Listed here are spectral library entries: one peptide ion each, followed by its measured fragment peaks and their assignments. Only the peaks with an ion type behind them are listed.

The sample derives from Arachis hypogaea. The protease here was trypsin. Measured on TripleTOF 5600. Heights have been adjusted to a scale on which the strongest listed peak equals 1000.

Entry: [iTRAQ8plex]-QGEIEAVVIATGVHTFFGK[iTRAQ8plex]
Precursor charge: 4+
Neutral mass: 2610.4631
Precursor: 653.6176
> 433.264 [304] (b1)
> 451.321 [145] (y1)
> 490.296 [200] (b2)
> 619.335 [1000] (b3)
> 655.403 [167] (y3)
> 732.431 [242] (b4)
> 741.423 [152] (y11^2)
> 790.960 [126] (y12^2)
> 802.482 [279] (y4)
> 861.462 [399] (b5)
> 903.520 [243] (y5)
> 932.497 [754] (b6)
> 1031.568 [286] (b7)
> 1130.630 [127] (b8)
> 1297.750 [123] (b10-NH3)
> 1368.763 [185] (y10)
ID confidence: 99%

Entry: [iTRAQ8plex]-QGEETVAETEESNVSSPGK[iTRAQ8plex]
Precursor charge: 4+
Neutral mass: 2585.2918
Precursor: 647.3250
> 305.210 [427] (whole tag)
> 433.265 [845] (b1)
> 451.311 [533] (y1)
> 490.291 [423] (b2)
> 508.342 [402] (y2)
> 605.387 [668] (y3)
> 619.331 [820] (b3)
> 692.412 [348] (y4)
> 748.376 [641] (b4)
> 779.448 [1000] (y5)
> 831.415 [819] (b5-H2O)
> 849.431 [642] (b5)
> 948.485 [548] (b6)
> 1019.530 [424] (b7)
ID confidence: 99%

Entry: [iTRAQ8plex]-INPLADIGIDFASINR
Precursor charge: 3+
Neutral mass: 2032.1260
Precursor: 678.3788
> 175.116 [189] (y1)
> 201.121 [222] (internal SI)
> 397.205 [235] (internal PLAD)
> 418.293 [512] (b1)
> 504.341 [121] (a2)
> 532.346 [1000] (b2)
> 560.319 [200] (y5)
> 629.386 [143] (b3)
> 707.386 [499] (y6)
> 742.471 [255] (b4)
> 813.498 [123] (b5)
> 822.405 [242] (y7)
> 928.549 [323] (b6)
> 992.515 [268] (y9)
> 1291.676 [148] (y12)
ID confidence: 99%